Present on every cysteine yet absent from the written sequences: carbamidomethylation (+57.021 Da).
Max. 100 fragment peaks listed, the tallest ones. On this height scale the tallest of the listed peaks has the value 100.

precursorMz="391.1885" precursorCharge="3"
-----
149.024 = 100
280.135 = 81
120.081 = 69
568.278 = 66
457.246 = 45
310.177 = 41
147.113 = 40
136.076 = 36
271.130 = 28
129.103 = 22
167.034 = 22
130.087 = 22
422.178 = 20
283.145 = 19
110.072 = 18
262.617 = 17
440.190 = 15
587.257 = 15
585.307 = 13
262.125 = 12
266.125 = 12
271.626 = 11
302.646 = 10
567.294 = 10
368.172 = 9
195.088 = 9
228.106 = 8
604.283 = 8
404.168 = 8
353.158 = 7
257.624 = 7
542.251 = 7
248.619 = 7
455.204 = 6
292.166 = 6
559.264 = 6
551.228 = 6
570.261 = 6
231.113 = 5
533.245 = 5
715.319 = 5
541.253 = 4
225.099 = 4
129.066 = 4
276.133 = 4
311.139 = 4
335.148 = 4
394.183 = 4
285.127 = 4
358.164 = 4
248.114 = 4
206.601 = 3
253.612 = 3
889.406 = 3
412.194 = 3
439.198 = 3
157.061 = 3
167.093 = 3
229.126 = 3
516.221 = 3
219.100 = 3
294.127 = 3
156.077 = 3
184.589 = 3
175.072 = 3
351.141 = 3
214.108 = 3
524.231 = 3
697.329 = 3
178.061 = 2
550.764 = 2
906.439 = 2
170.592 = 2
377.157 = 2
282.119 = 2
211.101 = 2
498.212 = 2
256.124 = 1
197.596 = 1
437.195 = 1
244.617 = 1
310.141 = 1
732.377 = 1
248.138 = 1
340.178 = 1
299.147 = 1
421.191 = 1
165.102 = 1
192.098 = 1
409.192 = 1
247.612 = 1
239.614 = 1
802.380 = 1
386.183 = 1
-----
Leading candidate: AGHSSFQFYK
Reliability: 0.99
PTMs: none | Calculated monoisotopic mass: 1170.5458 Da | Precursor error: -1.8 ppm | Share of listed intensity explained: 57% | Cleavages seen: 9 of 9 | Species: Homo sapiens
Peaks accounted for:
m/z 120.081: F immonium
m/z 568.278: y4-17
m/z 457.246: y3
m/z 310.177: y2
m/z 147.113: y1
m/z 136.076: Y immonium
m/z 129.103: y1-18
m/z 130.087: y1-17
m/z 422.178: b5-18
m/z 283.145: internal FY-28
m/z 110.072: H immonium
m/z 440.190: b5
m/z 587.257: b6
m/z 585.307: y4
m/z 266.125: b3
m/z 567.294: y4-18
m/z 195.088: internal GH
m/z 353.158: b4
m/z 542.251: y9-17^2
m/z 292.166: y2-18
m/z 559.264: a6
m/z 715.319: b7
m/z 225.099: internal HS
m/z 129.066: b2
m/z 276.133: internal FQ
m/z 311.139: internal FY
m/z 335.148: b4-18
m/z 285.127: b6-18^2
m/z 358.164: b7^2
m/z 248.114: b3-18
m/z 889.406: y7-17
m/z 412.194: a5
m/z 439.198: internal QFY
m/z 157.061: internal SS-18
m/z 167.093: internal GH-28
m/z 229.126: y3^2
m/z 175.072: internal SS
m/z 550.764: y9^2
m/z 906.439: y7
m/z 282.119: internal GHS
m/z 732.377: y5
m/z 248.138: internal FQ-28
m/z 802.380: y6-17

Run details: The sample originates from Homo sapiens. Fragmentation used: HCD.